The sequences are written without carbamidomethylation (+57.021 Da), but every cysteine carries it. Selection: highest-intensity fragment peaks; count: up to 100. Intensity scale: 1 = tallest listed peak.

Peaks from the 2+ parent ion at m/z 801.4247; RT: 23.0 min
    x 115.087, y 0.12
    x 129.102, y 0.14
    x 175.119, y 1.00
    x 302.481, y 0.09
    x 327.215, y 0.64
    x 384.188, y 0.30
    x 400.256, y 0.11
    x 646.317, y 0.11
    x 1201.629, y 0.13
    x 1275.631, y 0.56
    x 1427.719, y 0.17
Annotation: [(175.12, "y(1)"), (646.32, "y(6)"), (1275.63, "y(11)"), (327.22, "b(3)"), (1201.63, "b(11)"), (1427.72, "b(13)"), (384.19, "y(3)-NH3")]
Best match: IGRPQQLYTGSPER (prob. 0.90)
Monoisotopic mass: 1600.8322 Da | Explained intensity: 86% | Neutral mass: 1600.835 Da

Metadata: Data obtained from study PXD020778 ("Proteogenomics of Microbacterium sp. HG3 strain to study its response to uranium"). Sample organism: Microbacterium sp. The sample: strain: HG3. The protease used was trypsin. Instrument = Q Exactive HF.